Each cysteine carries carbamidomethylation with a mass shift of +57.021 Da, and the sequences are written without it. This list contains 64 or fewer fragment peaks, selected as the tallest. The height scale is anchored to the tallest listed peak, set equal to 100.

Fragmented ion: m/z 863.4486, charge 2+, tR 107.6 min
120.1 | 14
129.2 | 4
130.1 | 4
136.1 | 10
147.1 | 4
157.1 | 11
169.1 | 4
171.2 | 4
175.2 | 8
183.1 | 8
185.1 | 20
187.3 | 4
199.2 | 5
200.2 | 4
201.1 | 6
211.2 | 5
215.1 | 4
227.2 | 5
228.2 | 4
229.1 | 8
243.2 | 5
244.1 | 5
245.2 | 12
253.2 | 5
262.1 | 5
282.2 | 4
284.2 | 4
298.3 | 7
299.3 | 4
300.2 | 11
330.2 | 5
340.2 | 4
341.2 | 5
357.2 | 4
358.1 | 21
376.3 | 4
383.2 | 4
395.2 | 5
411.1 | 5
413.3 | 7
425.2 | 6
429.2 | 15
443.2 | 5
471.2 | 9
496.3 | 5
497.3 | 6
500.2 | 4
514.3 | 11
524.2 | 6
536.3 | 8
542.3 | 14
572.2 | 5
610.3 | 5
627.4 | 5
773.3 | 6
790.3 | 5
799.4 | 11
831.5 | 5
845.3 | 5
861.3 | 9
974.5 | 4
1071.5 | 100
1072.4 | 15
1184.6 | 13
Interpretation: LALDELPLAW(diox)FYSR (0.65); else LALDELPIAW(diox)FYSR (0.25)
Precursor neutral mass: 1724.883 Da
Annotated peaks for the leading candidate: 175.2 -> y1 +R, 262.1 -> y2 +S, 425.2 -> y3 +Y, 572.2 -> y4 +F, 790.3 -> y5 +W(diox), 861.3 -> y6 +A, 974.5 -> y7 +L, 1071.5 -> y8 +P, 536.3 -> y8++, 1184.6 -> y9 +L, 185.1 -> b2 +LA, 298.3 -> b3 +L, 413.3 -> b4 +D, 542.3 -> b5 +E, 245.2 -> y2-NH3, 773.3 -> y5-NH3, 395.2 -> b4-H2O, 524.2 -> b5-H2O, 514.3 -> a5, 627.4 -> a6, 157.1 -> a2 or y1-H2O, 120.1 -> imm. F, 136.1 -> imm. Y, 1072.4 -> y8 13C

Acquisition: Origin (species): Salmonella phage SPN3US. Recorded for this sample: material: cells; medium: M9CA medium with glucose. Digested with trypsin. Measurements were performed with Orbitrap Fusion Lumos as the instrument. Low-resolution MS/MS; allow 0.5 m/z on fragment masses.